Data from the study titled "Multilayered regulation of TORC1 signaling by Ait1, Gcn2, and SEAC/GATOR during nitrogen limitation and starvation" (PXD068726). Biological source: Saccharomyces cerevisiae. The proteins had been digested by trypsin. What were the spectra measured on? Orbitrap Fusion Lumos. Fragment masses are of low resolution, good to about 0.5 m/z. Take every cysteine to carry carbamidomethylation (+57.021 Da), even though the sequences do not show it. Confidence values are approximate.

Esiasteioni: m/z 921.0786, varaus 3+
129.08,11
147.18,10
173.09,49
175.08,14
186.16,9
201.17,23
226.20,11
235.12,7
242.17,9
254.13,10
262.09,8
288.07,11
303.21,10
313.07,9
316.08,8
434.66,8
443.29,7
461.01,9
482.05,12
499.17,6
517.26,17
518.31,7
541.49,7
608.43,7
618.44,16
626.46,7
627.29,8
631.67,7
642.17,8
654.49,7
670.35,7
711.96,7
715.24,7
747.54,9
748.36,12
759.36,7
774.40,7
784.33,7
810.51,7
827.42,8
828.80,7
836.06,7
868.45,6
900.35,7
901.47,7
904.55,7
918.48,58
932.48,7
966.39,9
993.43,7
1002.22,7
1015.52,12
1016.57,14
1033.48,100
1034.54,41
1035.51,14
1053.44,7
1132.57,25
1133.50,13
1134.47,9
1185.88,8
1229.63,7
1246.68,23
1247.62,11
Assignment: SLSPKES[+79.9663]NSNEDFNVDGNETTLQR
Match confidence: 0.60
Runners-up: SLS[+79.9663]PKESNSNEDFNVDGNETTLQR, 0.20; SLSPKESNS[+79.9663]NEDFNVDGNETTLQR, 0.15
Source protein: Uncharacterized membrane protein YMR253C (YMR253C, Q04835)
Matched peaks for the first candidate:
173.09	a2
175.08	y1
201.17	b2
288.07	b3
303.21	y2
517.26	y4
518.31	y4 M+1
618.44	y5
627.29	b11++
642.17	b6
747.54	y6
810.51	y14-H2O++
901.47	y8-NH3
918.48	y8
993.43	b9-NH3
1015.52	y9-H2O
1016.57	y9-NH3
1033.48	y9
1034.54	y9 M+1
1132.57	y10
1133.50	y10 M+1
1229.63	y11-NH3
1246.68	y11
1247.62	y11 M+1